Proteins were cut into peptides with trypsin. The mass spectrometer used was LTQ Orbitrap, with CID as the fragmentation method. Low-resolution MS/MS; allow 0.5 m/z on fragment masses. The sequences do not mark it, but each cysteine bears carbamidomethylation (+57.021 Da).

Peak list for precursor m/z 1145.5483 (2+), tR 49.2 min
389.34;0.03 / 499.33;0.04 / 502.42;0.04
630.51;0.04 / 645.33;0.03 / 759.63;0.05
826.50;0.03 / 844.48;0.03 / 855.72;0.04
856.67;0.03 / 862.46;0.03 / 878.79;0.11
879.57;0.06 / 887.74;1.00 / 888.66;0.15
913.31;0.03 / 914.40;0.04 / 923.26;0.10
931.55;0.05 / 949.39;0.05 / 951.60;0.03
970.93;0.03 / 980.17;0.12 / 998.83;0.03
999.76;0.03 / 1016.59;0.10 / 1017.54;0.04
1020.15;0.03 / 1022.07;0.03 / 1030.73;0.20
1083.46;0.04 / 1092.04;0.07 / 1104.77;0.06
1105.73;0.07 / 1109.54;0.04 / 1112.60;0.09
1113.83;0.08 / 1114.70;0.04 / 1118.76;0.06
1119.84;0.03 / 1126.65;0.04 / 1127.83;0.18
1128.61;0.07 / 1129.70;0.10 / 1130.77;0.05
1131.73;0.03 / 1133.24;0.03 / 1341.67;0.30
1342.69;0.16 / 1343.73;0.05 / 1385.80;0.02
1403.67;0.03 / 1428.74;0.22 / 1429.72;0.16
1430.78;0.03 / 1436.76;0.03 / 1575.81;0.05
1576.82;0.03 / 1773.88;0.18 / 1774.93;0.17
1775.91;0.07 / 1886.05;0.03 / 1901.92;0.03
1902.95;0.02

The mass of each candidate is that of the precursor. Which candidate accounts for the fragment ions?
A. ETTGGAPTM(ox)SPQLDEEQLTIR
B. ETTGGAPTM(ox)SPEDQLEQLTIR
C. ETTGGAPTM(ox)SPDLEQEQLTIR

Option C: ETTGGAPTM(ox)SPDLEQEQLTIR.

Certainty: 0.99
Fragment annotation: 499.33 (b6-H2O+) | 502.42 (y4+) | 630.51 (y5+) | 844.48 (b9-H2O+) | 862.46 (b9+) | 887.74 (y15++) | 923.26 (y16++) | 931.55 (b10-H2O+) | 949.39 (b10+) | 951.60 (y17++) | 980.17 (y18++) | 1016.59 (y8+) | 1017.54 (y8+ M+1) | 1030.73 (y19++) | 1112.60 (y9-NH3+) | 1129.70 (y9+) | 1130.77 (y9+ M+1) | 1341.67 (y11+) | 1342.69 (y11+ M+1) | 1403.67 (b14+) | 1428.74 (y12+) | 1429.72 (y12+ M+1) | 1575.81 (y13+) | 1576.82 (y13+ M+1) | 1773.88 (y15+) | 1774.93 (y15+ M+1)